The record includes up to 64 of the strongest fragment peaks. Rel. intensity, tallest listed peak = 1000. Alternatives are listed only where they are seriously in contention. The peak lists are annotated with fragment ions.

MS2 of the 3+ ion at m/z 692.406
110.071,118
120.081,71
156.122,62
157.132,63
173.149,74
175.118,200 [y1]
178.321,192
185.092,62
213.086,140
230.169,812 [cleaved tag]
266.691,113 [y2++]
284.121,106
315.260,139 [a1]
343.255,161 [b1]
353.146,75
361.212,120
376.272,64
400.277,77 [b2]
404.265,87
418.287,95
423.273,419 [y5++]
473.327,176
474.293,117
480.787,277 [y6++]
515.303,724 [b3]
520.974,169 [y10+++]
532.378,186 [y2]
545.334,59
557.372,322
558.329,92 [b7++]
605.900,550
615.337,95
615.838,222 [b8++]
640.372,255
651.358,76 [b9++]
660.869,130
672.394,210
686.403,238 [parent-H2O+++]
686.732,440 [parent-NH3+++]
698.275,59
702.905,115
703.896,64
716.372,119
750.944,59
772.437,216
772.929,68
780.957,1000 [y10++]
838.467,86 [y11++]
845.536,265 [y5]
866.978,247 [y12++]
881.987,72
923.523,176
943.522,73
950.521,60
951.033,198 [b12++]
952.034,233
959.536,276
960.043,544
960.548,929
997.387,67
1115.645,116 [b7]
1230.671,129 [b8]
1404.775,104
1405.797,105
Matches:
* [+229.1629]-IGN[+0.9840]AK[+229.1629]GDDALEK[+229.1629]R (confident)
PTMs: a TMT 6/10/11-plex tag on the N-terminus, deamidation on N3, a TMT 6/10/11-plex tag on K5 and a TMT 6/10/11-plex tag on K12 | Chemical formula: C81[13C]12H158N21[15N]3O28 | Theoretical neutral mass: 2074.1991 Da | Matched intensity: 49% | Cleavages seen: 8 of 12 | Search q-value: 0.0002 | Protein match: Phosphoserine aminotransferase (PSAT1, Q9Y617) | Protein positions: 307-319 | Species: Homo sapiens

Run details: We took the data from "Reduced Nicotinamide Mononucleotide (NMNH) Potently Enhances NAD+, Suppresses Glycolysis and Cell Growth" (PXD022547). In terms of species, the sample is from Homo sapiens. The sample: material: cultured cells. Digested with trypsin. Note that the data were acquired on Orbitrap Fusion Lumos with HCD fragmentation.